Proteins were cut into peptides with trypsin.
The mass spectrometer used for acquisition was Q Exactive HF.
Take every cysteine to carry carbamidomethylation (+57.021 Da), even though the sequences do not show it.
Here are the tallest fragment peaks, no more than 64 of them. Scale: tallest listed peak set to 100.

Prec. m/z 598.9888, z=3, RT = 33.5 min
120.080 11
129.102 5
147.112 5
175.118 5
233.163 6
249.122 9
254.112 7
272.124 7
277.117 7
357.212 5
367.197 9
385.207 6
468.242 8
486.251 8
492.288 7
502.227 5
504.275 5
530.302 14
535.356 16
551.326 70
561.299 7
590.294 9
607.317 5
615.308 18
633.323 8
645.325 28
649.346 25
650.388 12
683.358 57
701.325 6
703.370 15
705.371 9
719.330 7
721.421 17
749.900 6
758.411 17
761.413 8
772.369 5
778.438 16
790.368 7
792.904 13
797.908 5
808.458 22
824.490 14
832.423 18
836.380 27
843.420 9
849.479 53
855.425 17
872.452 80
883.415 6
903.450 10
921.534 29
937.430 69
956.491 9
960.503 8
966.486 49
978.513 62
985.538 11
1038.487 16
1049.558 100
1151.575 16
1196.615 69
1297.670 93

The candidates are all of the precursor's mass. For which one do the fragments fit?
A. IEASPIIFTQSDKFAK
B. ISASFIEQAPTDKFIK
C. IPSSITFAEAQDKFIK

Choose C, IPSSITFAEAQDKFIK. The b and y ion matches total 1 for A, 3 for B and 12 for C.

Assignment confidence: 99%
Identified fragments: 120.080: imm F, 129.102: y1-H2O+, 147.112: y1+, 249.122: int(TF), 254.112: int(PSS-H2O), 272.124: int(PSS), 357.212: a4+, 367.197: b4-H2O+, 385.207: b4+, 486.251: int(PSSIT), 504.275: int(DKFI), 535.356: y4+, 561.299: y15+++, 590.294: y10-NH3++, 633.323: int(PSSITF), 649.346: y11++, 650.388: y5+, 761.413: y6-NH3+, 778.438: y6+, 792.904: y14++, 832.423: y15-H2O++, 849.479: y7+, 960.503: y8-H2O+, 978.513: y8+, 1049.558: y9+, 1196.615: y10+, 1297.670: y11+